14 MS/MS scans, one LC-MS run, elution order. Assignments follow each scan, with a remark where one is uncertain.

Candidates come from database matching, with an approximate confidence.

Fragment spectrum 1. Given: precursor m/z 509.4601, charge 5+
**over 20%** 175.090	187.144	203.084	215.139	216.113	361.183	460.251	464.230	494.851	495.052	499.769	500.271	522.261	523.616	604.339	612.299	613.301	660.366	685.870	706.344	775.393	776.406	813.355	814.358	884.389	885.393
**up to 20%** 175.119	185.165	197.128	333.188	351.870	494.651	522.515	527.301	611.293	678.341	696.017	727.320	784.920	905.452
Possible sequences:
1. WTIHQDH(cam)PTYPGHARPFANIK, very low, 15%
2. WTIH(cam)QDHPTYPGHARPFANIK, very low, 15%
The fragments leave the site open.
Assigned peaks (first sequence): 527.301 = y9(2+), 351.870 = y9(3+), 604.339 = y11(2+), 685.870 = y12(2+), 784.920 = y14(2+), 523.616 = y14(3+), 776.406 = y14-NH3(2+)

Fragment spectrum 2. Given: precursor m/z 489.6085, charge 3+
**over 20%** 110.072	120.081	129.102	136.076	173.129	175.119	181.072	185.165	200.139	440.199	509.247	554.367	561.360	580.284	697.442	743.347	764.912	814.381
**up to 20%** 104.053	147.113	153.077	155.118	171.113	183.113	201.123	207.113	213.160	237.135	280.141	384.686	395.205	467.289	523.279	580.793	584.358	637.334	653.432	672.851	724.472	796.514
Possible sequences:
1. GK(cam)VIVVAYANYGR, low, 50%
2. (cam)-GKVIVVAYANYGR, very low, 15%
The fragments leave the site open.
Assigned peaks (first sequence): 175.119 = y1, 395.205 = y3, 509.247 = y4, 580.284 = y5, 743.347 = y6, 814.381 = y7, 554.367 = b5, 653.432 = b6, 724.472 = b7, 136.076 = Y immonium

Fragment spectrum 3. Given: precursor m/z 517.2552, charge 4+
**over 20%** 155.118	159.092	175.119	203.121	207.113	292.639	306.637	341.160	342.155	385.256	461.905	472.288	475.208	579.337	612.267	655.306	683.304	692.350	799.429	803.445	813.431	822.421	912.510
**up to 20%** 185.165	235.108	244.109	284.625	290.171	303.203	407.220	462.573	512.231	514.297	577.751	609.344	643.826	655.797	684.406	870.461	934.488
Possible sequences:
1. RC(cam)GTHAPGWMVGFHPSLR, moderate, 75%
Assigned peaks: 175.119 = y1, 472.288 = y4, 609.344 = y5, 813.431 = y7, 407.220 = y7(2+), 912.510 = y8, 643.826 = y11(2+), 692.350 = y12(2+), 461.905 = y12(3+), 475.208 = b4, 612.267 = b5, 306.637 = b5(2+), 683.304 = b6, 342.155 = b6(2+), 512.231 = b9(2+), 577.751 = b10(2+), 655.797 = b12(2+), 655.306 = a6, 244.109 = int GW, 341.160 = int PGW, 159.092 = W immonium

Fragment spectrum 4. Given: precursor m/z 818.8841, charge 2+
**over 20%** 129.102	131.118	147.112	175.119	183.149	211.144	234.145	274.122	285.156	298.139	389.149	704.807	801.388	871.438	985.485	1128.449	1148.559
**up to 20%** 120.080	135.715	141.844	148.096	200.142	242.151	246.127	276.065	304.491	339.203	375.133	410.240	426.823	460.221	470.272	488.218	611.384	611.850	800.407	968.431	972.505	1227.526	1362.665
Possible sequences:
1. LC(cam)DVYNAAMQHVSK with an M+1 precursor, very high, 99%
Assigned peaks: 147.112 = y1, 234.145 = y2, 470.272 = y4, 800.407 = y7, 871.438 = y8, 985.485 = y9, 1148.559 = y10, 1362.665 = y12, 274.122 = b2, 389.149 = b3, 488.218 = b4, 129.102 = y1-H2O, 246.127 = a2, 460.221 = a4, 375.133 = int C(cam)DV

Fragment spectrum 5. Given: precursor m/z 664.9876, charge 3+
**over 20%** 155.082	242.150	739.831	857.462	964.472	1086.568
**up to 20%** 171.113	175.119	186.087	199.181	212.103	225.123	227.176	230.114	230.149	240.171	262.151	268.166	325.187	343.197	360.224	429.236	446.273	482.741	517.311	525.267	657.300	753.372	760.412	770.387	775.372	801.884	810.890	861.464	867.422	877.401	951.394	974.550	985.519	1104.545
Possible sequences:
1. (cam)-GPIAC(cam)GIMATPNLDNYTK, very low, 20%
2. GPIAC(cam)GIM(cam)ATPNLDNYTK, very low, 10%
The fragments leave the site open.
Assigned peaks (first sequence): 525.267 = y4, 753.372 = y6, 867.422 = y7, 964.472 = y8, 482.741 = y8(2+), 212.103 = b2, 325.187 = b3, 230.149 = y2-H2O

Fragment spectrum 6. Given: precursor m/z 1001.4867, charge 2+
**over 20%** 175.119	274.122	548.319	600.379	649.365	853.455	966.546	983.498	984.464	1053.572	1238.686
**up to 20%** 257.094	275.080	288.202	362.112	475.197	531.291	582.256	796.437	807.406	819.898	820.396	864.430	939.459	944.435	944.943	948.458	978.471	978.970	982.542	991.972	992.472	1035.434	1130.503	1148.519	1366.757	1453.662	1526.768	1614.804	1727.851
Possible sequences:
1. IC(cam)NSC(cam)QK(cm)SLGFTPYLR, low, 40%
Assigned peaks: 175.119 = y1, 288.202 = y2, 548.319 = y4, 649.365 = y5, 796.437 = y6, 853.455 = y7, 966.546 = y8, 1053.572 = y9, 1614.804 = y13, 944.943 = y15(2+), 274.122 = b2, 475.197 = b4, 531.291 = y4-NH3, 992.472 = parent-H2O(2+), 275.080 = int C(cam)N, 362.112 = int C(cam)NS

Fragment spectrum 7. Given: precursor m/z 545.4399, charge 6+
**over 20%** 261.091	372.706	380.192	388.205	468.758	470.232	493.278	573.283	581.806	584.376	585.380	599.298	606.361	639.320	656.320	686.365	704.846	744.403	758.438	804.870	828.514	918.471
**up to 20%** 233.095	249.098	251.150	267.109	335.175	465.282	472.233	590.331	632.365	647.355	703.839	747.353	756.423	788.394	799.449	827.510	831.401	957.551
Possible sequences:
1. ILEHLPVSNVKPDSEDSEDPEHLLTHMGK with an M+1 precursor, high, 85%
Assigned peaks: 335.175 = y3, 472.233 = y4, 573.283 = y5, 686.365 = y6, 799.449 = y7, 468.758 = y8(2+), 581.806 = y10(2+), 388.205 = y10(3+), 639.320 = y11(2+), 703.839 = y12(2+), 747.353 = y13(2+), 804.870 = y14(2+), 493.278 = b4, 606.361 = b5, 465.282 = a4, 380.192 = int LEH, 590.331 = int PEHLL

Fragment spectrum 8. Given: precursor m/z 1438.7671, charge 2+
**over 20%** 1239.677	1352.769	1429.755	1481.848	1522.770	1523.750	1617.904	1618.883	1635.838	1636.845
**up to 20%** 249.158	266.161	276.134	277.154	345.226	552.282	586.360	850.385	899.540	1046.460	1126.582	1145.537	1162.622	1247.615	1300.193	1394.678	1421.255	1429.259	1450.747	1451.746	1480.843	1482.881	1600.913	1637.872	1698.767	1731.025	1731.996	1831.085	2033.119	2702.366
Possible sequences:
1. YIFQYQ(deam)SDVIHKIPNEANKQIGLR with an M+1 precursor, low, 50%
2. YIFQYQSDVIHKIPNEANKQIGLR with an M+2 precursor, low, 40%
Deamidation and a 13C precursor both add about 1 Da.
Assigned peaks (first sequence): 345.226 = y3, 586.360 = y5, 899.540 = y8, 1239.677 = y11, 1352.769 = y12, 1480.843 = y13, 1617.904 = y14, 1731.025 = y15, 1162.622 = y20(2+), 1300.193 = y22(2+), 277.154 = b2, 552.282 = b4, 1046.460 = b8, 1145.537 = b9, 1523.750 = b12, 1636.845 = b13, 1600.913 = y14-NH3, 249.158 = a2, 1429.259 = parent-H2O(2+), 1429.755 = parent-NH3(2+), 266.161 = int HK, 276.134 = int FQ, 1481.848 = y13 isotope

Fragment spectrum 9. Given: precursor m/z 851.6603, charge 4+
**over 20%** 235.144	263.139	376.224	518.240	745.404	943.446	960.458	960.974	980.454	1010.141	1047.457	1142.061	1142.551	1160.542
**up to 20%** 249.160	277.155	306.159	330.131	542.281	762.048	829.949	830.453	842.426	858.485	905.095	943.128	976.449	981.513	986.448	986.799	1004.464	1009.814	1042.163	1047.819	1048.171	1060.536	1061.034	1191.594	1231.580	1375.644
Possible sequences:
1. VYLAENGNC(cam)VYSLHDQETLNSHLPVTC(cam)LR with an M+1 precursor, moderate, 70%
2. VYLAEN(deam)GNC(cam)VYSLHDQETLNSHLPVTC(cam)LR, very low, 15%
Deamidation and a 13C precursor both add about 1 Da.
Assigned peaks (first sequence): 745.404 = y6, 858.485 = y7, 960.458 = y16(2+), 1060.536 = y18(2+), 1142.061 = y19(2+), 1191.594 = y20(2+), 905.095 = y23(3+), 943.128 = y24(3+), 1009.814 = y26(3+), 263.139 = b2, 376.224 = b3, 1047.457 = b18(2+), 235.144 = a2, 249.160 = int YL-CO, 277.155 = int YL, 1010.141 = y26(3+) isotope, 1061.034 = y18(2+) isotope

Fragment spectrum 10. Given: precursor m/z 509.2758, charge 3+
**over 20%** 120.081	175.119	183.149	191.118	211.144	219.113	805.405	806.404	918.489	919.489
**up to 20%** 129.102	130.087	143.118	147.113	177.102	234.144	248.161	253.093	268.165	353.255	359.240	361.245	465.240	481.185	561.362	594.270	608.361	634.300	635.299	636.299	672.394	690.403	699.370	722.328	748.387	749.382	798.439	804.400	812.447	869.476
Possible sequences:
1. DHPMLAGLETVLTK with an M+1 precursor, high, 90%
Assigned peaks: 147.113 = y1, 248.161 = y2, 361.245 = y3, 561.362 = y5, 690.403 = y6, 253.093 = b2, 481.185 = b4, 594.270 = b5, 722.328 = b7, 129.102 = y1-H2O, 130.087 = y1-NH3, 672.394 = y6-H2O

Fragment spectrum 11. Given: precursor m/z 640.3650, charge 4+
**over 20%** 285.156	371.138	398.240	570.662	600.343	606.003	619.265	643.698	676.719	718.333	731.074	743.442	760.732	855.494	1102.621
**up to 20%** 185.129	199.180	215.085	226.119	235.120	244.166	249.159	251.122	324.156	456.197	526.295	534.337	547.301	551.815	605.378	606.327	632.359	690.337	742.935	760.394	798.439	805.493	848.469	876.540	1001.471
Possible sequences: unassigned

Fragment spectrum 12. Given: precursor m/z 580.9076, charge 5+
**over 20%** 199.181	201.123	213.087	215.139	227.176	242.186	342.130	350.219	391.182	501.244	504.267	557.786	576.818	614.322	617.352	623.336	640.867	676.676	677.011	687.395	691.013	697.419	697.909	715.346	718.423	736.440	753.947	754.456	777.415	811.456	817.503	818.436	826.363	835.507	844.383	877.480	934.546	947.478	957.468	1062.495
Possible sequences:
1. IVHYDSELLLQGVHDHVDIVLLKDE with an M+1 precursor, low, 60%
2. IVHYDSELLLQ(deam)GVHDHVDIVLLKDE, very low, 25%
Deamidation and a 13C precursor both add about 1 Da.
Assigned peaks (first sequence): 391.182 = y3, 504.267 = y4, 617.352 = y5, 350.219 = b3, 715.346 = b6, 844.383 = b7, 957.468 = b8, 691.013 = b18(3+)

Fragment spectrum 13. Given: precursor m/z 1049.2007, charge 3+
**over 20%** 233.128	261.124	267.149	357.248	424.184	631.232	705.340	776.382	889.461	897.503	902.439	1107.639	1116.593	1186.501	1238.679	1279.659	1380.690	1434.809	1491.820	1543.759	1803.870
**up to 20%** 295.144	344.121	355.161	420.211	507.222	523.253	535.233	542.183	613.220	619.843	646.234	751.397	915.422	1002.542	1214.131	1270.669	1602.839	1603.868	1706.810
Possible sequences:
1. (carb)-QGDSEAADLANAVQLQGPVMPIPQESVPIK, low, 40%
Assigned peaks: 357.248 = y3, 897.503 = y8, 1107.639 = y10, 1238.679 = y11, 619.843 = y11(2+), 1434.809 = y13, 1491.820 = y14, 344.121 = b3, 631.232 = b6, 1186.501 = b12, 542.183 = b5-H2O, 613.220 = b6-H2O, 355.161 = int PQE

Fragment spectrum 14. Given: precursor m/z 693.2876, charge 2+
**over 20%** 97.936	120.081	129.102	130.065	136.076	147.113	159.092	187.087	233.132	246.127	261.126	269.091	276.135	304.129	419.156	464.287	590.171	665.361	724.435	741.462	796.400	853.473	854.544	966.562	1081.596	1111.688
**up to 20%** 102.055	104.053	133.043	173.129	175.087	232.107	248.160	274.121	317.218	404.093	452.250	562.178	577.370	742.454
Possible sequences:
1. C(pyrocam)MEWMGGVGFTK, moderate, 70%
Assigned peaks: 147.113 = y1, 248.160 = y2, 452.250 = y4, 665.361 = y7, 796.400 = y8, 404.093 = b3, 590.171 = b4, 129.102 = y1-H2O, 562.178 = a4, 102.055 = E immonium, 104.053 = M immonium, 120.081 = F immonium, 159.092 = W immonium

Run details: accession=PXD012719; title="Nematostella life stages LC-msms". Taxonomy: Nematostella vectensis. Protease: trypsin. Recorded with HCD fragmentation (instrument: Q Exactive).